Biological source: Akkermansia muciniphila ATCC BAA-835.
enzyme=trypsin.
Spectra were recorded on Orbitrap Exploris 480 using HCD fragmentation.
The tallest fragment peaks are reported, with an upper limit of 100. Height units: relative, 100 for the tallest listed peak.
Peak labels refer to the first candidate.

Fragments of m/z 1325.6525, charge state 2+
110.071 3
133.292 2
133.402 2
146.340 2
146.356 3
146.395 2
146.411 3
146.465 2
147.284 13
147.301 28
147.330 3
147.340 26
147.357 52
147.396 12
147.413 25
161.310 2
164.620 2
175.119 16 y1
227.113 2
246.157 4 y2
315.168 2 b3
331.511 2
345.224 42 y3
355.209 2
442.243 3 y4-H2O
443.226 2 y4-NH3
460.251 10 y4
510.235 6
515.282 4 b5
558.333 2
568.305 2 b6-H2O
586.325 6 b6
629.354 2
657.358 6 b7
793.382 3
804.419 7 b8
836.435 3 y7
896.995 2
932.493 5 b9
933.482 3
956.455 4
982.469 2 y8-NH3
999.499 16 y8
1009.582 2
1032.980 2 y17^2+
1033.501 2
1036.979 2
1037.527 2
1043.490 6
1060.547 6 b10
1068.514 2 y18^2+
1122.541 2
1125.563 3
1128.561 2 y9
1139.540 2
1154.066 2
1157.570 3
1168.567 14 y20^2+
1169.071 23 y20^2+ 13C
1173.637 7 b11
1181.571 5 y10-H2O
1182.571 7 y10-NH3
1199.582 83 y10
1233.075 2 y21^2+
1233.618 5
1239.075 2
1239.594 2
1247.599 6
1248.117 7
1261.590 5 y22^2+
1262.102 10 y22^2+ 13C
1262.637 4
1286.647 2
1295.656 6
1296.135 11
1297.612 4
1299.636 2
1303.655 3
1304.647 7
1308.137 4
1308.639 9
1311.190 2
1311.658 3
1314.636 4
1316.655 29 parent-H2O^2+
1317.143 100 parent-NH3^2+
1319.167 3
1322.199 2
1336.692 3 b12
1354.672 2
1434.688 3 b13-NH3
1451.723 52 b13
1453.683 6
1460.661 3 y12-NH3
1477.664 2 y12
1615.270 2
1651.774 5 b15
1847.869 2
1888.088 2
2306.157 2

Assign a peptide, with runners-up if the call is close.
KGESLAAFQQIYDAEYGYRDVAR
Estimated probability: 99%